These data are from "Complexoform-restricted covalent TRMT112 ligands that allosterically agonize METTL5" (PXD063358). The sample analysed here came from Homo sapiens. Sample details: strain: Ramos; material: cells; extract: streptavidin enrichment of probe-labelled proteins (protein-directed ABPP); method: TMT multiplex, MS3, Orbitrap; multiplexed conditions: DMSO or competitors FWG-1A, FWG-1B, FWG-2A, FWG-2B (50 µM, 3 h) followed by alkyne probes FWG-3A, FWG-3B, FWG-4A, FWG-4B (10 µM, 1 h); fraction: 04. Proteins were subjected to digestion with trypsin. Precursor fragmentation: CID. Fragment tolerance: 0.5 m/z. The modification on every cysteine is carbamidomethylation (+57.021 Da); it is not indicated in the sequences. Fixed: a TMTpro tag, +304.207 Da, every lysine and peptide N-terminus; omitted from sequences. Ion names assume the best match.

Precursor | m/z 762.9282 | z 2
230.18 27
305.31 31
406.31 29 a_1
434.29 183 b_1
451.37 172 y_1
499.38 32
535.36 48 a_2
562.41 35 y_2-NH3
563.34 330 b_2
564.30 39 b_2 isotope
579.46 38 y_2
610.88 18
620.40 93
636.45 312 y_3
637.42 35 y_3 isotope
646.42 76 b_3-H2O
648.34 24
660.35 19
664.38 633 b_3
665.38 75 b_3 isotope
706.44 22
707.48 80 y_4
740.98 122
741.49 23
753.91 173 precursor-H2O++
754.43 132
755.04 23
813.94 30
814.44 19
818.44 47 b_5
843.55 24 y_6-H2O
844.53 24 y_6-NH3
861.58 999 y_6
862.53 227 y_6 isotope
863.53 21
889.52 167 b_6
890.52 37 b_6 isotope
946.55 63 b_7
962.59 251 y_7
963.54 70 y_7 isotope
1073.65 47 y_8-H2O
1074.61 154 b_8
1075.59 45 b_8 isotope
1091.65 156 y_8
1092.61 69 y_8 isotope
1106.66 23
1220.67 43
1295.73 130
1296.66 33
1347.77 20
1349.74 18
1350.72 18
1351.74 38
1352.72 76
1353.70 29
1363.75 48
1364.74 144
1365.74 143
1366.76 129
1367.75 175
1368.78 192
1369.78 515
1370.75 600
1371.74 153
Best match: EETPGAGQK, 0.99
PTMs: only the fixed ones | Calculated mass: 1523.8441 Da | Taxon: Homo sapiens | Measured neutral mass: 1523.842 Da | Order taken from the database: P4-G5